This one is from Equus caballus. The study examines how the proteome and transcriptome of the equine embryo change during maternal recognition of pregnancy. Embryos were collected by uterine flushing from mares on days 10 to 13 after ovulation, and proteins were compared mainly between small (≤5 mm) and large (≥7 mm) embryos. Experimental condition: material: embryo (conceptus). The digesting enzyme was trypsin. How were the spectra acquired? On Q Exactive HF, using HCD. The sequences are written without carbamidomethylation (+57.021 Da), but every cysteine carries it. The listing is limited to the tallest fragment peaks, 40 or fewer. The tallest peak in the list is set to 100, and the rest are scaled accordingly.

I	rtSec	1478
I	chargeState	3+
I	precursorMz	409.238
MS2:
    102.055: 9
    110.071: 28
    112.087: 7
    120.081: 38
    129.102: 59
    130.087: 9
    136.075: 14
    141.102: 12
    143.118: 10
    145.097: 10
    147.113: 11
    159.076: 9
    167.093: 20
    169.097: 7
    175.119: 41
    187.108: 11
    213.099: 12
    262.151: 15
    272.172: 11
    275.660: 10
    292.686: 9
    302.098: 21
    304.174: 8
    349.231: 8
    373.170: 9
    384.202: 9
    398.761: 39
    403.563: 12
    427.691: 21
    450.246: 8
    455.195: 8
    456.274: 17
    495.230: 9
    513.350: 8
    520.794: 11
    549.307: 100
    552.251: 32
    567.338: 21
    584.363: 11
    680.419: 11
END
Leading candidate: KGEDVLGPVRR, probability 0.99
Calculated mass: 1224.6939 Da
Explained intensity: 46%
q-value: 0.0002
From protein: Methionine--tRNA ligase, cytoplasmic (MARS1, A0A9L0SD70)
Neutral mass: 1224.692 Da
Peaks accounted for:
102.055 imm. E
112.087 imm. R-NH3
169.097 b2-NH3
175.119 y1
292.686 y5²⁺
302.098 GED internal
349.231 y6²⁺
398.761 y7²⁺
403.563 p-NH3³⁺
456.274 y8²⁺
520.794 y9²⁺
549.307 y10²⁺
567.338 y5-NH3
584.363 y5
680.419 y6-NH3